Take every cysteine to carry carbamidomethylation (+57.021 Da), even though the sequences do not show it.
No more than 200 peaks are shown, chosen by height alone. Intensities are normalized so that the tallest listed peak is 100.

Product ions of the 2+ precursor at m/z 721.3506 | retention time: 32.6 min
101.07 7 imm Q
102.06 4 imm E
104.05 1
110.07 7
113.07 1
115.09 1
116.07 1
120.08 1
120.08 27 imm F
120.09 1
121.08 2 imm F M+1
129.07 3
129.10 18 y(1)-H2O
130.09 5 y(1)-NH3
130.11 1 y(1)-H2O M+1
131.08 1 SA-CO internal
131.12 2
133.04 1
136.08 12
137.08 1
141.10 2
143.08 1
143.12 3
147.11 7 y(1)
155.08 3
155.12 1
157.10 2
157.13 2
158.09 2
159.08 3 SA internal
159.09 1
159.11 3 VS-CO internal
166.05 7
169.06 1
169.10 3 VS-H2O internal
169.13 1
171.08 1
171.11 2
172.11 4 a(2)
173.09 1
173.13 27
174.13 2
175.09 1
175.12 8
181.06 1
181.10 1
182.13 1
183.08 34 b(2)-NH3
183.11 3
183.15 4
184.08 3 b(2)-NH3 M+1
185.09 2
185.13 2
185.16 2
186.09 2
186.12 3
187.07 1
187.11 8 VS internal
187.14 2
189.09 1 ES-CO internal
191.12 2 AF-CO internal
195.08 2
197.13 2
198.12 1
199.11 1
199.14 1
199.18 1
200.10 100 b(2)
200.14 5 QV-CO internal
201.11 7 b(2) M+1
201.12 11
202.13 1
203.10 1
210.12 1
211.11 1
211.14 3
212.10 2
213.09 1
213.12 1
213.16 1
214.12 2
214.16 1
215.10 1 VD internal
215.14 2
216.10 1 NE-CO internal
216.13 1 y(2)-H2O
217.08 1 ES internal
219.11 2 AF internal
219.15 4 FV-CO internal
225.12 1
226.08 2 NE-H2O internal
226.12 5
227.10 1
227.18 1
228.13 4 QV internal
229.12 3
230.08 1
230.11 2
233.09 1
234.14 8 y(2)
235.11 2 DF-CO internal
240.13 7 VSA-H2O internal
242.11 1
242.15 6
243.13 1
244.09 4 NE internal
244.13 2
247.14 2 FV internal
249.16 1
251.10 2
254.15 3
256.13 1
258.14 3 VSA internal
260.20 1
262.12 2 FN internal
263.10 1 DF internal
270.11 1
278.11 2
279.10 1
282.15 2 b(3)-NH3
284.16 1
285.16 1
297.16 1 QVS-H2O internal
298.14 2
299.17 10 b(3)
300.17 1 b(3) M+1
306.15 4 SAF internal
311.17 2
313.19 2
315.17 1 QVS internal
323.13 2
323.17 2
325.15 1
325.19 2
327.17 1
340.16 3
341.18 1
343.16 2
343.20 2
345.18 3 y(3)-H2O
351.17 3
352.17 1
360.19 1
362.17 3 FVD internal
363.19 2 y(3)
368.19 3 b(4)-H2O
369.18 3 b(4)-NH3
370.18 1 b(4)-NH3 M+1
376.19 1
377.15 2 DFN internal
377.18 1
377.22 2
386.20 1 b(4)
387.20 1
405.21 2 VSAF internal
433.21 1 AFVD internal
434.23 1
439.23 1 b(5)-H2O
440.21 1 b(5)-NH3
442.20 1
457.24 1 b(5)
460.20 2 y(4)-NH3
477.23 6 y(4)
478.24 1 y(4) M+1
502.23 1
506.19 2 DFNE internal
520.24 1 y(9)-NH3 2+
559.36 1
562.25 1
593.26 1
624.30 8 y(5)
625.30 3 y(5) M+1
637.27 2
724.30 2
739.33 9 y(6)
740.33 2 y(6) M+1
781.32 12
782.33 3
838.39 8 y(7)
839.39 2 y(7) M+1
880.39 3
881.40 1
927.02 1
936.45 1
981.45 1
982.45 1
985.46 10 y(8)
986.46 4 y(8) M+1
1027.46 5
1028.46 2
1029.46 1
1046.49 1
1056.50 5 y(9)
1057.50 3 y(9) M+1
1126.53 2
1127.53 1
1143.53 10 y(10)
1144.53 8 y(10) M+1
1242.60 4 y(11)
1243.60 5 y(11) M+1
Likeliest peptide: AQVSAFVDFNESK [0.99]
Mods: none; Elemental formula: C64H96N16O22; Theoretical neutral mass: 1440.6885 Da; Mass error: -1.3 ppm; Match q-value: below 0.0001; Protein: Tyrosine--tRNA ligase (tyrS, B6EHW3); Protein's organism: Aliivibrio salmonicida

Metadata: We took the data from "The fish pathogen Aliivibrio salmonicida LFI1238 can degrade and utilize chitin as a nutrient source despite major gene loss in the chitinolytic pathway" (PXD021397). Biological source: Aliivibrio salmonicida LFI1238. Conditions of this sample: strain: LFI1238; medium: minimal medium with 1% beta-chitin as sole carbon source; time: mid-exponential phase. Enzymatic digestion was performed using trypsin. Fragment spectra were generated by HCD and measured on Q Exactive.